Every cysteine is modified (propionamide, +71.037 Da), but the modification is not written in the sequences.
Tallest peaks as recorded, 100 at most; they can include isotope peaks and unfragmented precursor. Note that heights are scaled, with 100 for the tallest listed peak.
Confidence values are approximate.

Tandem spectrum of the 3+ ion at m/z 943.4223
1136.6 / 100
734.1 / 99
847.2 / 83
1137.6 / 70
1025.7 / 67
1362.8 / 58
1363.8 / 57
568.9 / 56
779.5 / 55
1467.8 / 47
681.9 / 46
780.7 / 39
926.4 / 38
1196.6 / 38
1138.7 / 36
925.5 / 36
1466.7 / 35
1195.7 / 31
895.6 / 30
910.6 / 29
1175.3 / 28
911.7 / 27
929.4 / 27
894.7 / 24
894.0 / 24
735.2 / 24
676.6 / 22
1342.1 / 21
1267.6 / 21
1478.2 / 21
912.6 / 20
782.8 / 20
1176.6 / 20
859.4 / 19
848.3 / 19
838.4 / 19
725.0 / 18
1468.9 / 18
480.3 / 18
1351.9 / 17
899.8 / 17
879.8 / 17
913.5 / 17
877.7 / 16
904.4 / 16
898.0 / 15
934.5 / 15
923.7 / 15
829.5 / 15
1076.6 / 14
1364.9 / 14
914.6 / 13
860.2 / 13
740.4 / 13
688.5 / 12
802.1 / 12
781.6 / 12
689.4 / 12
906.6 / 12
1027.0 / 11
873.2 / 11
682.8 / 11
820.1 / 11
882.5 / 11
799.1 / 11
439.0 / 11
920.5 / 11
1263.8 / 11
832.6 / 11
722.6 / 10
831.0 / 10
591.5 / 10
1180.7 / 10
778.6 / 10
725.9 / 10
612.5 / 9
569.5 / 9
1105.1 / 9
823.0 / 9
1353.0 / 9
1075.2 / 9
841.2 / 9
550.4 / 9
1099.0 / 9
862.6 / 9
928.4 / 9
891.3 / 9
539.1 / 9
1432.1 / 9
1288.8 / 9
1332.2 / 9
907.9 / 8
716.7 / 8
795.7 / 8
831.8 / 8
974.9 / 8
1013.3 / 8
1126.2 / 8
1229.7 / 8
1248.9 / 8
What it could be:
* RPPEPTTPW[+31.9898]QEDPEPEDENLYEK, probable
Modifications: dioxidation on W9; Elemental formula: C123H178N30O47; Monoisotopic mass: 2827.2461 Da; Error: -0.4 ppm; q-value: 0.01; Protein: NADH dehydrogenase [ubiquinone] 1 beta subcomplex subunit 11, mitochondrial (NDUFB11, Q9NX14); Location: 47-69
Explained peaks: 439.0 b8++, 480.3 b4, 568.9 y9++, 676.6 b11++, 681.9 y11++, 734.1 b12++, 779.5 b7, 847.2 b14++, 895.6 b15++, 910.6 y7, 1025.7 y16++, 1136.6 y9, 1137.6 y9 isotope, 1175.3 y19++, 1195.7 b20++, 1362.8 y11, 1363.8 y11 isotope, 1466.7 b12

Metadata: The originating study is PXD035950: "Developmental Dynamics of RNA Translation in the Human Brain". Organism: Homo sapiens. Sample conditions: material: neurons. Proteolysis was carried out with trypsin. Instrument: LTQ Orbitrap Velos; fragmentation: CID. Low-resolution MS/MS; allow 0.5 m/z on fragment masses.